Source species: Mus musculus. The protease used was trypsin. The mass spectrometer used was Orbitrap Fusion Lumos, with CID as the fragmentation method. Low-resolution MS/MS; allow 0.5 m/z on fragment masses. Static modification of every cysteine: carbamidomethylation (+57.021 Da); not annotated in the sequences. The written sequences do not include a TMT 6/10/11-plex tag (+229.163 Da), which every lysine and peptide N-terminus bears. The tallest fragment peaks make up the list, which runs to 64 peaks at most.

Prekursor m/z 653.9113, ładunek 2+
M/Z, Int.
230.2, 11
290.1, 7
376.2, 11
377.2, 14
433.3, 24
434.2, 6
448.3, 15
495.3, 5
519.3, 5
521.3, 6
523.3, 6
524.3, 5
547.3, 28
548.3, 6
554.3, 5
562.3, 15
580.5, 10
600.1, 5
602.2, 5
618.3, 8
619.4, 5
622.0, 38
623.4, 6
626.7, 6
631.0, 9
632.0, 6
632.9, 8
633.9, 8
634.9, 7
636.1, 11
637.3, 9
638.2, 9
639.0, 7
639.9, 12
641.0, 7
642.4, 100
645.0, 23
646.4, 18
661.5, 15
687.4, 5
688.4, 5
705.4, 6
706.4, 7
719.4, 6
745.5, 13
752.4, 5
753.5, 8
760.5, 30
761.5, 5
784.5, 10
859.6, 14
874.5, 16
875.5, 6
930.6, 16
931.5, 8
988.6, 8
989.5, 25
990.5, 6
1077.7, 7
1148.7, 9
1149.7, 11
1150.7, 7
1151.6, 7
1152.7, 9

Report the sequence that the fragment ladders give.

With m/z 653.9113 and charge 2+, the precursor has a neutral mass of 1305.808 Da.

y ladder, starting at 19.018 for water plus a proton, read from the C-terminus:
y1 376.2: +357.2 = K(+229.16)
y2 433.3: +57.1 = G
y3 562.3: +129.0 = E
y4 661.5: +99.2 = V
y5 760.5: +99.0 = V
y6 859.6: +99.1 = V
y7 930.6: +71.0 = A
MH+ - last y ion: 376.2 = F with the terminal +229.16

b series from the N-terminal end, starting value H+ (1.007):
b1 377.2: +376.2 = F with the terminal +229.16
b2 448.3: +71.1 = A
b3 547.3: +99.0 = V
b4 646.4: +99.1 = V
b5 745.5: +99.1 = V
b6 874.5: +129.0 = E
Last b ion to whole peptide (MH+, less water): 414.3 = a gap that fits G + K(+229.16) (order open)

The match is the peptide FAVVVEGK. Its calculated mass is 1305.806 Da.

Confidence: 99%
Marked peaks: y(5) at 760.5, b(3) at 547.3, y(2) at 433.3, prec-H2O++ at 645.0, b(4) at 646.4, b(6) at 874.5, y(7) at 930.6, b(2) at 448.3, y(3) at 562.3, y(4) at 661.5, y(6) at 859.6, b(1) at 377.2, b(5) at 745.5, y(1) at 376.2, y(2) 13C at 434.2, b(3) 13C at 548.3, b(6) 13C at 875.5, a(3) at 519.3, y(5) 13C at 761.5